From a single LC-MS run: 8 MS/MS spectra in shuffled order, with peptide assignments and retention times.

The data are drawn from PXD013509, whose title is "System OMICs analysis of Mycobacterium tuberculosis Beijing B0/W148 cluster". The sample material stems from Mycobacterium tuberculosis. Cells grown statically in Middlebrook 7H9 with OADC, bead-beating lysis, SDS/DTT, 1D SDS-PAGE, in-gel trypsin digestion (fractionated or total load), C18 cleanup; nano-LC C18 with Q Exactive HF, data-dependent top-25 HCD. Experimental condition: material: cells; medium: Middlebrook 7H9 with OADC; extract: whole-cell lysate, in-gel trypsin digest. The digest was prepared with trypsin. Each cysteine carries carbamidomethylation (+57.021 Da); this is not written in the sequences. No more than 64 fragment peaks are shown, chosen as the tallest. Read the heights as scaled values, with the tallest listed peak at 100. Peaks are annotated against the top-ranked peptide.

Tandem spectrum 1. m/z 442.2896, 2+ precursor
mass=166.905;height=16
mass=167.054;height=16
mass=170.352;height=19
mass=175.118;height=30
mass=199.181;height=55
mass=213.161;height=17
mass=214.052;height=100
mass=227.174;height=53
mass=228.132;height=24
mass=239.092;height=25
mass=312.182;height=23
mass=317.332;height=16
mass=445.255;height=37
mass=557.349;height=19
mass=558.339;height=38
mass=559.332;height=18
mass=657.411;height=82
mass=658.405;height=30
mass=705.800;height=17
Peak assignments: 175.118 = y1 +R | 445.255 = y4 +AQA | 558.339 = y5 +L | 657.411 = y6 +V | 227.174 = b2 +LL | 199.181 = a2 | 213.161 = int(LV)
Ranked matches: {"LLVLAQAR": "almost certain"}
tR = 35.8 min

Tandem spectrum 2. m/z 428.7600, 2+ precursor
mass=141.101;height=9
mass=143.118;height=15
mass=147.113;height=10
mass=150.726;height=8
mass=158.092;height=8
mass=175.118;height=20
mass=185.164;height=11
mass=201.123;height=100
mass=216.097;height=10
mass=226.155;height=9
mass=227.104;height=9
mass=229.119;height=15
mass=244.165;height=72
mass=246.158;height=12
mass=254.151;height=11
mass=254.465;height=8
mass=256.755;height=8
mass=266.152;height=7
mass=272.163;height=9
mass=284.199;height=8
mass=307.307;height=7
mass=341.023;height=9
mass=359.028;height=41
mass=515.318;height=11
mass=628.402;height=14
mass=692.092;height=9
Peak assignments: 147.113 = y1 +K | 244.165 = y2 +P | 515.318 = y5 +TGI | 628.402 = y6 +L | 229.119 = b2 +DI | 226.155 = y2-18 | 201.123 = a2
Ranked matches: {"DILTGIPK": "almost certain"}
tR = 44.2 min

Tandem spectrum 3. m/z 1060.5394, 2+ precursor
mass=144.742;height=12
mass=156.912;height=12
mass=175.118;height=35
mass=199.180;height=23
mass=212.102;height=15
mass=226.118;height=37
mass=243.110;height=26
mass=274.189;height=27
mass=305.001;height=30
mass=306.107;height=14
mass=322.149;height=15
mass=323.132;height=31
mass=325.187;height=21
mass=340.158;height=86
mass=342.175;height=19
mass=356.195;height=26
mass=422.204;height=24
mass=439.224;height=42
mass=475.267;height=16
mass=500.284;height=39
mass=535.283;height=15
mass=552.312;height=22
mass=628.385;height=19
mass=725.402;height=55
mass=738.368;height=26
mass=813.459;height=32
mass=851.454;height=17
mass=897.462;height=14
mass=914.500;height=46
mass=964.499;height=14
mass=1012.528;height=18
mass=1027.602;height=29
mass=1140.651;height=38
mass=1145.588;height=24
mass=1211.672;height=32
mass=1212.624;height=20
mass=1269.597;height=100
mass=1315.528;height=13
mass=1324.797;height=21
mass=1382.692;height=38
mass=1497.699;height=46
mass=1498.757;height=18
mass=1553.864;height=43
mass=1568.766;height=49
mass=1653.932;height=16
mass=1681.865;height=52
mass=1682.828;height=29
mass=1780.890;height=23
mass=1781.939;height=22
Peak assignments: 175.118 = y1 +R | 475.267 = y5 | 725.402 = y7 +HL | 1012.528 = y10 +ATD | 1269.597 = y13 +GAE | 1382.692 = y14 +I | 1497.699 = y15 +D | 1568.766 = y16 +A | 1681.865 = y17 +L | 1780.890 = y18 +V | 212.102 = b2 +NP | 340.158 = b3 +Q | 439.224 = b4 +V | 552.312 = b5 +L | 738.368 = b7 +AD | 851.454 = b8 +I | 322.149 = b3-18 | 323.132 = b3-17 | 422.204 = b4-17 | 535.283 = b5-17 | 226.118 = int(PQ) | 325.187 = int(PQV)
Ranked matches: {"NPQVLADIGAEATDHLSAAAR": "almost certain"}
tR = 75.9 min

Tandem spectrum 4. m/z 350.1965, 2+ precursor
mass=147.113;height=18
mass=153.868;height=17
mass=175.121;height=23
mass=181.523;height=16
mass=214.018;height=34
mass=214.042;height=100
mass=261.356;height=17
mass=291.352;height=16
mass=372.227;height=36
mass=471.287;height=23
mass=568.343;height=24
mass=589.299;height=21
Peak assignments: 147.113 = y1 +K | 372.227 = y4 +GPA | 471.287 = y5 +V | 568.343 = y6 +P
Ranked matches: {"MPVGPAK": "almost certain"}
tR = 14.9 min

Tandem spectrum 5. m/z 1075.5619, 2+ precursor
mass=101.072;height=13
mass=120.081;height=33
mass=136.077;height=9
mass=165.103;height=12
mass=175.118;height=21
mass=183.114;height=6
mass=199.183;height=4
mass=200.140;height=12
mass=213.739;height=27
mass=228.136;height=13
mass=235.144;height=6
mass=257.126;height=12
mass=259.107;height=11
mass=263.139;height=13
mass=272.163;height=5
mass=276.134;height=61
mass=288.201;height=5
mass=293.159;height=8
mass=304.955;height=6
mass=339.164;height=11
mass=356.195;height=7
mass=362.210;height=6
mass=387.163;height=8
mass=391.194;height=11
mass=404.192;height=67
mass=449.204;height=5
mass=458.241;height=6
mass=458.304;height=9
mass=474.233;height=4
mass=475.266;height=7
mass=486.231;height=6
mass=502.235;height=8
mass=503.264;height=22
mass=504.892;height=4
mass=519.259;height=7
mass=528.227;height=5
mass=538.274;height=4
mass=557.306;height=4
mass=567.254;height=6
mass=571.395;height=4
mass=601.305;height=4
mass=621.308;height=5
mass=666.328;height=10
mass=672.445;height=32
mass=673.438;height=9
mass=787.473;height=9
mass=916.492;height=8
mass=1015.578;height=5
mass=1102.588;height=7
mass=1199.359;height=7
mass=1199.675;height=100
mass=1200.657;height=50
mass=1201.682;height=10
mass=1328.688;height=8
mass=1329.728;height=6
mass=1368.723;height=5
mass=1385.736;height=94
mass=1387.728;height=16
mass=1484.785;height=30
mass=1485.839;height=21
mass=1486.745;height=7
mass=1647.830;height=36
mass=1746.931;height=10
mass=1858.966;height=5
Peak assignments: 175.118 = y1 +R | 288.201 = y2 +L | 458.304 = y4 +GI | 571.395 = y5 +I | 672.445 = y6 +T | 787.473 = y7 +D | 916.492 = y8 +E | 1015.578 = y9 +V | 1102.588 = y10 +S | 1199.675 = y11 +P | 1328.688 = y12 +E | 1385.736 = y13 +G | 1484.785 = y14 +V | 1647.830 = y15 +Y | 1746.931 = y16 +V | 276.134 = b2 +FQ | 404.192 = b3 +Q | 503.264 = b4 +V | 666.328 = b5 +Y | 1368.723 = y13-17 | 259.107 = b2-17 | 387.163 = b3-17 | 486.231 = b4-17 | 475.266 = a4 | 200.140 = int(QV-28) | 228.136 = int(QV) | 235.144 = int(VY-28) | 257.126 = int(QQ) | 263.139 = int(VY) | 272.163 = int(TIG) | 356.195 = int(QQV) | 362.210 = int(VYV) | 449.204 = int(YVGE) | 519.259 = int(QQVY) | 528.227 = int(PSVED) | 101.072 = imm(Q) | 120.081 = imm(F) | 136.077 = imm(Y)
Ranked matches: {"FQQVYVGEPSVEDTIGILR": "almost certain"}
tR = 64.9 min

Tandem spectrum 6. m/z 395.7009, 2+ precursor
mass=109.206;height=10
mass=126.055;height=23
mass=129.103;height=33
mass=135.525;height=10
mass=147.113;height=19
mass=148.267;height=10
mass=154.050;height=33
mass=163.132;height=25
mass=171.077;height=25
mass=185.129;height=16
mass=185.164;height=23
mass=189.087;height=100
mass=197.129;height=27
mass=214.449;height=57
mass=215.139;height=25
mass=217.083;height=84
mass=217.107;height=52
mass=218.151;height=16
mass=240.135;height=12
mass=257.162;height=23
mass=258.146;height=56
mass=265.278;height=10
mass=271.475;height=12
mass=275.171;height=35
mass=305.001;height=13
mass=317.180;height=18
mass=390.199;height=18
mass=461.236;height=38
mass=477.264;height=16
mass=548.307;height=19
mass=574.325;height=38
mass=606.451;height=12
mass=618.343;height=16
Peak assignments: 147.113 = y1 +K | 275.171 = y2 +Q | 390.199 = y3 +D | 461.236 = y4 +A | 574.325 = y5 +L | 217.083 = b2 +SE | 129.103 = y1-18 | 257.162 = y2-18 | 258.146 = y2-17 | 189.087 = a2 | 185.129 = int(LA)
Ranked matches: {"SELADQK": "almost certain"}
tR = 11.1 min

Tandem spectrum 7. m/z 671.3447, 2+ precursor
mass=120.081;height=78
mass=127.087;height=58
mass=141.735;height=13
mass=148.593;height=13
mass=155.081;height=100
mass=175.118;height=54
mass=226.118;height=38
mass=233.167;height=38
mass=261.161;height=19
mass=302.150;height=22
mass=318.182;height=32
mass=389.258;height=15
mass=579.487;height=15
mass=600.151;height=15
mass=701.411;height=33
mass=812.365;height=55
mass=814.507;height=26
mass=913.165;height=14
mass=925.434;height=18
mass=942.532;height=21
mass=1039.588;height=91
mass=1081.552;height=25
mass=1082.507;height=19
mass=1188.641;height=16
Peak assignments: 175.118 = y1 +R | 812.365 = y6 | 925.434 = y7 +L | 1081.552 = y9 +GV | 261.161 = b2 +LF | 318.182 = b3 +G | 233.167 = a2 | 120.081 = imm(F)
Ranked matches: {"LFGVLPFDYDR": "almost certain"}
tR = 68.3 min

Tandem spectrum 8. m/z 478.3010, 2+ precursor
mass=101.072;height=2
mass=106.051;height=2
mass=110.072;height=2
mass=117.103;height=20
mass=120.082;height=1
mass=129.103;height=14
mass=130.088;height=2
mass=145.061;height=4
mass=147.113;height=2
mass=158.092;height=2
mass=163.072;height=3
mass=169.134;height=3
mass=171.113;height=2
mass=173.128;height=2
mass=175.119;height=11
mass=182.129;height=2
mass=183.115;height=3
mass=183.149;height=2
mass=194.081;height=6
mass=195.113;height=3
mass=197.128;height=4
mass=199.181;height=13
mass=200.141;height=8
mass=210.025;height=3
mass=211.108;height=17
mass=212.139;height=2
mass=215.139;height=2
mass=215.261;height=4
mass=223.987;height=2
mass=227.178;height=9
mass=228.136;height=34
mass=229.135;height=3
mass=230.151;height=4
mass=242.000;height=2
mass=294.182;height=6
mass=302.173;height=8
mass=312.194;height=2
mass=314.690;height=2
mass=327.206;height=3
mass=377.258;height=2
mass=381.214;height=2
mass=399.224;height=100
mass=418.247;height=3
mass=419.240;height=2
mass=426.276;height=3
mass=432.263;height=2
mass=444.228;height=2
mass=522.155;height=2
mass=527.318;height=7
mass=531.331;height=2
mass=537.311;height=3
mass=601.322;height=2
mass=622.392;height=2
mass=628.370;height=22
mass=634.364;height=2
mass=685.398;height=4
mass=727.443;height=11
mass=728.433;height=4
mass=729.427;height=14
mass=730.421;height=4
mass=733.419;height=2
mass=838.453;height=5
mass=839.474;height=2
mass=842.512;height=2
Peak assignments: 175.119 = y1 +R | 418.247 = y3 +KD | 531.331 = y4 +I | 628.370 = y5 +P | 314.690 = y5(2+) | 729.427 = y6 +T | 842.512 = y7 +I | 227.178 = b2 +II | 158.092 = y1-17 | 199.181 = a2
Ranked matches: {"IITPIKDR": "almost certain"}
tR = 17.1 min